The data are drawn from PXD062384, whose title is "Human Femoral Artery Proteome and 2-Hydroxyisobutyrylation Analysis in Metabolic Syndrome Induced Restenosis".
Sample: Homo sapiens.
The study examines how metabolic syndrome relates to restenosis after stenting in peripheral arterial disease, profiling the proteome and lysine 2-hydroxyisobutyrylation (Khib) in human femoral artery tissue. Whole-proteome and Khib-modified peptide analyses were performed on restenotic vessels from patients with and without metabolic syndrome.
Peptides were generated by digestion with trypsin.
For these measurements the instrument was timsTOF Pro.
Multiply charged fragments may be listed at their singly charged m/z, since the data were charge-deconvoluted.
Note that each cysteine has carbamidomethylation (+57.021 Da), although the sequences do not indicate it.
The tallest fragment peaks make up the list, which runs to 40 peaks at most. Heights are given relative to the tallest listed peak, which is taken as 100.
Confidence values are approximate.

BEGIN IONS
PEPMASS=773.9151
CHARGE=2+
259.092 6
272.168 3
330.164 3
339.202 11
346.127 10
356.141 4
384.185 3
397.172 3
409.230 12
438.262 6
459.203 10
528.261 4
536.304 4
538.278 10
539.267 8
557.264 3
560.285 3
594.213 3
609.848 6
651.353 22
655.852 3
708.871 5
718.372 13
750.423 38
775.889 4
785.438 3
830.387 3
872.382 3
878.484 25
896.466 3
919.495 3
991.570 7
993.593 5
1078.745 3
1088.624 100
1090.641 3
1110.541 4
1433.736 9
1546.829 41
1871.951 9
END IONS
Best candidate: LSEEPLQVLEHPR, 99%
Precursor mass error: +0.3 ppm; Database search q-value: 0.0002; Protein: Endoplasmic reticulum aminopeptidase 1 (ERAP1, Q9NZ08)
Peak assignments: 1088.62: y9, 750.42: y6, 878.48: y7, 651.35: y5, 409.23: y3, 339.20: int(PLQ), 538.28: y4, 459.20: b4, 1433.74: y12, 991.57: y8, 259.09: int(EE), 708.87: y12-NH3++, 356.14: int(EEP), 536.30: y9-NH3++, 896.47: b8, 330.16: b3, 272.17: y2